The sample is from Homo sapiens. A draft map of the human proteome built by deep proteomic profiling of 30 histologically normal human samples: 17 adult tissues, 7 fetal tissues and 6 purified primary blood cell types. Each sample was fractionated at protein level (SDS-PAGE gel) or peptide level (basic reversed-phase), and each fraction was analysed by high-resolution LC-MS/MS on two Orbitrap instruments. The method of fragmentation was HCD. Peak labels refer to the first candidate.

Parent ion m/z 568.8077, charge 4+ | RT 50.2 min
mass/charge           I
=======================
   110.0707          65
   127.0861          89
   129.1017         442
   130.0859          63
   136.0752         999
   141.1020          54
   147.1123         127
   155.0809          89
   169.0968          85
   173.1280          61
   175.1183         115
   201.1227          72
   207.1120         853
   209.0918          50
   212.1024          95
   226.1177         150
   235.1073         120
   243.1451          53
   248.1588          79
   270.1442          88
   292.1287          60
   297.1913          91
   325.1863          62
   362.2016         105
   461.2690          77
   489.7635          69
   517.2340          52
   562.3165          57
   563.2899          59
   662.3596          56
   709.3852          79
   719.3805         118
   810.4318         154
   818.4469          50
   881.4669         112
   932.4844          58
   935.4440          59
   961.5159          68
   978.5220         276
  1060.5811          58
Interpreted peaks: immonium Y = 136.0752, a2 = 207.1120, y1-H2O = 129.1017, y9 = 978.5220, y7 = 810.4318, y1 = 147.1123, b2 = 235.1073, y8 = 881.4669, y3 = 362.2016, int. GPG = 212.1024, int. KPA = 297.1913, int. GP-CO = 127.0861, int. GP = 155.0809, int. PAT = 270.1442, int. PA = 169.0968, y6 = 709.3852, y2 = 248.1588, y4 = 461.2690, int. TV = 201.1227, y9++ = 489.7635, immonium H = 110.0707, y1-NH3 = 130.0859, int. GPGL = 325.1863, int. TV-CO = 173.1280, b3 = 292.1287, int. PGLTHG = 563.2899, y5 = 562.3165, int. PA-CO = 141.1020, int. NK = 243.1451
Best hit: AYGPGLTHGVVNKPATFTVNTK (confidence 99%)
Mods: none
Elemental formula: C103H162N28O30
Calculated mass: 2271.2012 Da
Precursor error: +0.2 ppm
Matched intensity: 85%
Backbone bonds with an ion: 11 of 21
Source protein: Filamin-A (FLNA, P21333)
Protein positions: 1870-1891